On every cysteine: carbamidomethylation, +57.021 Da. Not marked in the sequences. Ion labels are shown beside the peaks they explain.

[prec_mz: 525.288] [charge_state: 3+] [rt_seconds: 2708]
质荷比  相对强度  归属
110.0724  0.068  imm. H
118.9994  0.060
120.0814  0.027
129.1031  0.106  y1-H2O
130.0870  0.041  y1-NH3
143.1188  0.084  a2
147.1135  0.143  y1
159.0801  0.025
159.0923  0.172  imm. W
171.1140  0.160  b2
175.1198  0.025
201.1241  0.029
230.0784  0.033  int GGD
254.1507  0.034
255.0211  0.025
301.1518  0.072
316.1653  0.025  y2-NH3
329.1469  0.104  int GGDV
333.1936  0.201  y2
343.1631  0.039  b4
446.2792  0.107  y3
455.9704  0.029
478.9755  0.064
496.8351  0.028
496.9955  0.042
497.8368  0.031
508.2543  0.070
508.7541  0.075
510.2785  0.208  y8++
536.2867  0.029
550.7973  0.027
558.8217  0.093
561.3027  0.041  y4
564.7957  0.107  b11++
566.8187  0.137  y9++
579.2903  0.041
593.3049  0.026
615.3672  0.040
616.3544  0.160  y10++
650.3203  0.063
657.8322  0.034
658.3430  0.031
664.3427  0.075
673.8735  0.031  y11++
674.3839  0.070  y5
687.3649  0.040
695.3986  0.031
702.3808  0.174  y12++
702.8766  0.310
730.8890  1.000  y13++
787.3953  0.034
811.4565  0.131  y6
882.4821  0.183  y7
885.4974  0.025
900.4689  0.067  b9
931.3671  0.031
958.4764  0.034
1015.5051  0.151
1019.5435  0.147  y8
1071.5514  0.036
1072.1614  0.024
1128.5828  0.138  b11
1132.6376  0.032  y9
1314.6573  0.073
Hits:
1. LGGDVLHAHLDIWK	secure
Modifications: none; Formula: C73H112N20O19; Intensity explained: 67%; Cleavages seen: 13 of 13; From protein: SAM pointed domain-containing Ets transcription factor (SPDEF, O95238); Protein positions: 197-210; Residues the ladder does not order: none

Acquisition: In terms of species, the sample is from Homo sapiens. MS2 fragmentation method: HCD.